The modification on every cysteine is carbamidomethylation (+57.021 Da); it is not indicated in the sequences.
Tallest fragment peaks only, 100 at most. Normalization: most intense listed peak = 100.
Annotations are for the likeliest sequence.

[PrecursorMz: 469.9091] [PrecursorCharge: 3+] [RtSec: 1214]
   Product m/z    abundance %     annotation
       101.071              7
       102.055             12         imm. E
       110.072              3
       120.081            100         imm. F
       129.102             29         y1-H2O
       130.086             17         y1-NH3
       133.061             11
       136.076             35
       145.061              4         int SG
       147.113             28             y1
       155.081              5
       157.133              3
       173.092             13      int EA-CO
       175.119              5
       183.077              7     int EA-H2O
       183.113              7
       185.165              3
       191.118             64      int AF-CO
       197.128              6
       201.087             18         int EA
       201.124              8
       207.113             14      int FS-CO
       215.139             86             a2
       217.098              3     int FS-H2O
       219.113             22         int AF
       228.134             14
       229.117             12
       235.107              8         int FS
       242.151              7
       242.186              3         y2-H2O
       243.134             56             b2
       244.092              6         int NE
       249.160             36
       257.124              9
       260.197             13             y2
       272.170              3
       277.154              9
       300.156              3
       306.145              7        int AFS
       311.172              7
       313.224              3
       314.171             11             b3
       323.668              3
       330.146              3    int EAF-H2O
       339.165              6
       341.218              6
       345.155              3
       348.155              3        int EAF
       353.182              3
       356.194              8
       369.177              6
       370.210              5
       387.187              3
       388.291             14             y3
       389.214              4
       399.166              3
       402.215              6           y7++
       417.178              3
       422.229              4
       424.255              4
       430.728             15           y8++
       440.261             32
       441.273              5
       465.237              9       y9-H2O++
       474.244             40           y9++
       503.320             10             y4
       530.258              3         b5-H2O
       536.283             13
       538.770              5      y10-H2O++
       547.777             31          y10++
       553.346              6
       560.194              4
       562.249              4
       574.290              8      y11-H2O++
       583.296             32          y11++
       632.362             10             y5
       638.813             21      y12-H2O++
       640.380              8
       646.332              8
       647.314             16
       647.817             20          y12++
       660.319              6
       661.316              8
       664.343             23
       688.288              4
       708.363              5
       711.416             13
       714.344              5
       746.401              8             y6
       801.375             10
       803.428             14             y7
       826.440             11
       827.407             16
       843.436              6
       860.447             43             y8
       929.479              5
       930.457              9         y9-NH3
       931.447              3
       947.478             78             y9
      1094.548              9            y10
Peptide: IEAFSGGNEDKLK (99%)
PTMs: none
Elemental formula: C61H98N16O22
Mass error: +0.9 ppm
Order taken from the database: none

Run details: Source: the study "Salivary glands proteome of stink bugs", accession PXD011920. Proteins were subjected to digestion with trypsin. MS instrument: Q Exactive Plus.